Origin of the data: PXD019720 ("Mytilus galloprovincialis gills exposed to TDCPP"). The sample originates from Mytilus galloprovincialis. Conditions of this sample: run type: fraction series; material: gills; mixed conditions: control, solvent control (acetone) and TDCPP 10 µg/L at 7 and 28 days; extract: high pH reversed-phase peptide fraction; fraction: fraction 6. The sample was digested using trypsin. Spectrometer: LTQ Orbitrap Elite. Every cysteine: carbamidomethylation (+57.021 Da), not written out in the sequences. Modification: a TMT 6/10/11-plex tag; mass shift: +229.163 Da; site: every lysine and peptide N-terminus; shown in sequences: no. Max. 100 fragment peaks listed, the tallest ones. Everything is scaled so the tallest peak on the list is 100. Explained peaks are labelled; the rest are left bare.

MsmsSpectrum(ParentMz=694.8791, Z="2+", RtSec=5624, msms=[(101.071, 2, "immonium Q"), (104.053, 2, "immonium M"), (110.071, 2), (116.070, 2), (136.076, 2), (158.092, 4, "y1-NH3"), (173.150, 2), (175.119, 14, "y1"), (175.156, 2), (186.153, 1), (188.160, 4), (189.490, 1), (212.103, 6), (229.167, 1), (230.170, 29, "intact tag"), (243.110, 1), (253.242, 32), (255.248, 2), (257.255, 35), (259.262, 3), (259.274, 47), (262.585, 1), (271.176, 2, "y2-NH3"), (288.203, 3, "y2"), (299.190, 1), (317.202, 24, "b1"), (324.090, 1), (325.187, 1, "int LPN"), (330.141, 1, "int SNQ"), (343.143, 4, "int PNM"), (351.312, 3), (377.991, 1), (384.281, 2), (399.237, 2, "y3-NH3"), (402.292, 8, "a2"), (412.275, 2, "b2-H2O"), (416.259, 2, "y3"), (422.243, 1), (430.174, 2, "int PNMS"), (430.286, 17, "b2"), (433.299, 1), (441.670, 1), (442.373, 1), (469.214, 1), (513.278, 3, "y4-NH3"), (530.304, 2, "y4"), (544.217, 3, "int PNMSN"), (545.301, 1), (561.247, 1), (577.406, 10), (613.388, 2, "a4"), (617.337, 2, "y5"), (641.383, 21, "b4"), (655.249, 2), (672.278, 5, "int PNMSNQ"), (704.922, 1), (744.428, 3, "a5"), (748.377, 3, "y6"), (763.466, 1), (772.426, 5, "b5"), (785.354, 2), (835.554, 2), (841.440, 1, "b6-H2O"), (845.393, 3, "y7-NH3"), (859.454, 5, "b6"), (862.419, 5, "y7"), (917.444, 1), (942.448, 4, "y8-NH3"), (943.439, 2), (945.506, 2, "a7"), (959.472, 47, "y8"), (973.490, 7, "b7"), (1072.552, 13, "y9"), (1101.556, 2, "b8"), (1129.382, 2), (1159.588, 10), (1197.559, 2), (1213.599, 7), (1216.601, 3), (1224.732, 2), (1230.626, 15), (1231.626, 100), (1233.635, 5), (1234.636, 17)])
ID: SLPNMSNQIR, almost certain
Formula: C55[13C]4H102N17[15N]O18S
Monoisotopic mass: 1387.7445 Da
Error: -0.6 ppm
Bond coverage: 9 of 9
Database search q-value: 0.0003
Organism: Mytilus galloprovincialis
Neutral mass: 1387.744 Da
Order taken from the database: none